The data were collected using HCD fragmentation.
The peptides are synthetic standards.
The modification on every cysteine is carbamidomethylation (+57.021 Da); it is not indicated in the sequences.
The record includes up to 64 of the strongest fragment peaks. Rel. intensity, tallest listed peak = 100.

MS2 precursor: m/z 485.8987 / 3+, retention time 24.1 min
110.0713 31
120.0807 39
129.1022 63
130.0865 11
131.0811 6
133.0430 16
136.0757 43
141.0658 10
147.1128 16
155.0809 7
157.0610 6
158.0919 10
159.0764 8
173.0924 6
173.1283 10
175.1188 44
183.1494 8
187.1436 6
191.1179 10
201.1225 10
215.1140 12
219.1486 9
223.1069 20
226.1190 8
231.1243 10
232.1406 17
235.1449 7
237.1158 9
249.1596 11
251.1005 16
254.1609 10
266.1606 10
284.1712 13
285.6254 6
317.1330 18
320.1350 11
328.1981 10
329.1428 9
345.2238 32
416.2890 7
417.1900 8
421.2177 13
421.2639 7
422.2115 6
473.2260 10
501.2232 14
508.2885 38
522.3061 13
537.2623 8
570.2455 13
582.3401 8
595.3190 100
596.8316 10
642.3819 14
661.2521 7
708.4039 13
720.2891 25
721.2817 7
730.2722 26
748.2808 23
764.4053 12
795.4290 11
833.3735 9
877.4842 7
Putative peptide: PRCSCSLSYIGR
Confidence: 99%
Mods: only the fixed ones; Elemental formula: C59H98N20O19S2; Error: -1.1 ppm; Intensity explained: 51%; Precursor neutral mass: 1454.674 Da
Peak assignments: 133.0430 (immonium C(cam)); 136.0757 (immonium Y); 158.0919 (y1-NH3); 173.1283 (internal-SL-CO); 175.1188 (y1); 201.1225 (internal-SL); 215.1140 (y2-NH3); 223.1069 (internal-SY-CO); 232.1406 (y2); 251.1005 (internal-SY); 254.1609 (b2); 328.1981 (y3-NH3); 345.2238 (y3); 473.2260 (a4); 501.2232 (b4); 508.2885 (y4); 595.3190 (y5); 661.2521 (b5); 708.4039 (y6); 720.2891 (a6); 730.2722 (b6-H2O); 748.2808 (b6); 795.4290 (y7)